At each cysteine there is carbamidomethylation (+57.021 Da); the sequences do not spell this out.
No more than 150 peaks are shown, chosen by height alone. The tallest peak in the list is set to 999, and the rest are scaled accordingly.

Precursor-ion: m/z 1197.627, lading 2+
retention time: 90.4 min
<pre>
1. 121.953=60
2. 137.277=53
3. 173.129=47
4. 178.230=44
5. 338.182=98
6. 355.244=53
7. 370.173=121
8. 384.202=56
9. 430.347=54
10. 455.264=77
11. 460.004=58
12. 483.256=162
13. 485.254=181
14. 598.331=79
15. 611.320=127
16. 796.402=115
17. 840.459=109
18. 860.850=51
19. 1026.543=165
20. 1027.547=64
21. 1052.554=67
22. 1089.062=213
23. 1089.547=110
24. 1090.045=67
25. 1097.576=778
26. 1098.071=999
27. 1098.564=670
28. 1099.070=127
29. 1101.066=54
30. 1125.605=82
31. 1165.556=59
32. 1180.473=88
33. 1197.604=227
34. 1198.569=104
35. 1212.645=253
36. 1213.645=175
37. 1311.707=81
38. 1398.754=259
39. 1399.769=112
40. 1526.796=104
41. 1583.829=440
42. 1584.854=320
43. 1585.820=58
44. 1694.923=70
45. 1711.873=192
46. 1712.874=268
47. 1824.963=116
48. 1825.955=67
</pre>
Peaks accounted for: 173.129 -> a2 | 338.182 -> y2 | 370.173 -> PGSGA internal | 483.256 -> PGSGAL internal | 485.254 -> y3 | 598.331 -> y4 | 840.459 -> y6 | 1026.543 -> y7 | 1027.547 -> y7+i | 1089.062 -> y20-NH3^2 | 1097.576 -> y20^2 | 1098.071 -> y20^2+i | 1098.564 -> y20^2+2i | 1099.070 -> y20^2+3i | 1125.605 -> y8 | 1212.645 -> y9 | 1213.645 -> y9+i | 1311.707 -> y10 | 1398.754 -> y11 | 1399.769 -> y11+i | 1526.796 -> y12 | 1583.829 -> y13 | 1711.873 -> y14 | 1712.874 -> y14+i | 1824.963 -> y15 | 1825.955 -> y15+i
What it could be: {"VTPGSGALQGQSVSVWELLFYR": 0.99}
Molecular formula: C110H168N28O32; Backbone bonds with an ion: 14 of 21; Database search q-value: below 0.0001; Protein's organism: Homo sapiens

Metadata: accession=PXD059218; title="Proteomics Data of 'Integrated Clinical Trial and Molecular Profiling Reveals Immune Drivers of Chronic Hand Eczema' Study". The origin of the sample is Homo sapiens. Conditions of this sample: material: skin. Digestion protease: trypsin. Spectra were acquired by HCD fragmentation; the instrument was Orbitrap Exploris 480.